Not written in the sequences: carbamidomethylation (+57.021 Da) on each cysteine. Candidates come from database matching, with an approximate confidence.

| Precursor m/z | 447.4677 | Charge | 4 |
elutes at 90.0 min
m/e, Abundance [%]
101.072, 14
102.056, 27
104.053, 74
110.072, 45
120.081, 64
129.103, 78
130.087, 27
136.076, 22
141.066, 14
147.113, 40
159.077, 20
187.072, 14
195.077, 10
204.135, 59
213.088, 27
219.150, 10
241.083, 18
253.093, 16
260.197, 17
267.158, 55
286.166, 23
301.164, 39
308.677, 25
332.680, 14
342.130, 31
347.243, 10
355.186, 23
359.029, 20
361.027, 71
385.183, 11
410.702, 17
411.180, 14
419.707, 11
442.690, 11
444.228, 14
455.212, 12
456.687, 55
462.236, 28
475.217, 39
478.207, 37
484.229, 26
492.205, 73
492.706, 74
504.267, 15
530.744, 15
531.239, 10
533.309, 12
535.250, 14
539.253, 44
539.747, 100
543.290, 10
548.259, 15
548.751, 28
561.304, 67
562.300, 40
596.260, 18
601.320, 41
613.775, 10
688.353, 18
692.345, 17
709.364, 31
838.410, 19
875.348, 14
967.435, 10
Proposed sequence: GEKFVMQEEFSRDGK
Certainty: 99%
Molecular formula: C77H119N21O26S; Calculated monoisotopic mass: 1785.8356 Da; Precursor mass error: +3.4 ppm; Share of listed intensity explained: 49%; Protein: Protein disulfide-isomerase A3 (PDIA3, P30101); Location: 333-347; Protein's organism: Homo sapiens; Neutral mass: 1785.842 Da; Order taken from the database: G1-E2, K3-F4, S11-D13
Annotated peaks: 539.747 (b9(2+)); 129.103 (y1-18); 104.053 (imm. M); 561.304 (b5); 120.081 (imm. F); 204.135 (y2); 539.253 (y9-18(2+)); 147.113 (y1); 562.300 (y5); 709.364 (y6); 462.236 (b4); 130.087 (y1-17); 102.056 (imm. E); 484.229 (y8(2+)); 355.186 (y6(2+)); 159.077 (a2); 838.410 (y7); 692.345 (b6); 410.702 (b7(2+)); 530.744 (b9-18(2+)); 548.259 (y9(2+)); 444.228 (b4-18); 101.072 (imm. Q); 187.072 (b2); 533.309 (a5); 419.707 (y7(2+)); 613.775 (y10(2+)); 531.239 (b9-17(2+)); 543.290 (b5-18)

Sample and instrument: The sample was taken from Homo sapiens. Cleavage enzyme: trypsin. Fragmentation: HCD.